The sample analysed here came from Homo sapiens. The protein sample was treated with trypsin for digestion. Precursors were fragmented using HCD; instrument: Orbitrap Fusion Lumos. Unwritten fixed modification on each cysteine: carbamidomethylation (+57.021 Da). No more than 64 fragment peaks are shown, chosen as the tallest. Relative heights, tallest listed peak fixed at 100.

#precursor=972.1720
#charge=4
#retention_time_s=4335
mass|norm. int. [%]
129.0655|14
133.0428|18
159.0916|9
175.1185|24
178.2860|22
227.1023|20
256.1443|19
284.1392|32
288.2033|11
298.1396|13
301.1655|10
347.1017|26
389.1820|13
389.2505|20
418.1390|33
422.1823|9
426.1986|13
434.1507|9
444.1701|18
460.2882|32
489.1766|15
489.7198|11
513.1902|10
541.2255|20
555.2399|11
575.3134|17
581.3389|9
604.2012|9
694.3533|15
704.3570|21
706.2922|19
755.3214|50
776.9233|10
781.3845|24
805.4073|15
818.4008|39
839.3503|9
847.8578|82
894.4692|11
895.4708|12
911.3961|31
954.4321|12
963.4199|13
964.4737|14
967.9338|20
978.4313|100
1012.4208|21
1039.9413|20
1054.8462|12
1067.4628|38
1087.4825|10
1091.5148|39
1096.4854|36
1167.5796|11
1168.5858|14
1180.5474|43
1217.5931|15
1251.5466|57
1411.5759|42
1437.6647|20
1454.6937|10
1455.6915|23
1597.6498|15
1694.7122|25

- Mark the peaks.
  175.12 is y(1) | 288.20 is y(2) | 389.25 is y(3) | 460.29 is y(4) | 575.31 is y(5) | 704.36 is y(6) | 818.40 is y(7) | 978.43 is y(8) | 489.72 is y(8)^2 | 1091.51 is y(9) | 1251.55 is y(10) | 1411.58 is y(11) | 706.29 is y(11)^2 | 1597.65 is y(12) | 1694.71 is y(13) | 847.86 is y(13)^2 | 129.07 is b(2) | 555.24 is b(6) | 1012.42 is b(10) | 1039.94 is b(19)^2 | 1096.49 is b(20)^2 | 839.35 is y(13)-NH3^2 | 1087.48 is b(20)-H2O^2 | 227.10 is internal-EP | 256.14 is internal-PW-CO | 284.14 is internal-PW | 298.14 is internal-AEP | 426.20 is internal-PEAQ | 434.15 is internal-CCI | 444.17 is internal-PWC | 541.23 is internal-PEAQD | 604.20 is internal-PWCC | 133.04 is imm C(cam) | 159.09 is imm W

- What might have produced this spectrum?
  GAEPEAQDVDPRPEAEEEELPWCCICNEDATLR
Estimated confidence: 0.99

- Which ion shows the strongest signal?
  m/z 978.4313: y(8), the last 8 residues (CNEDATLR), charge 1+.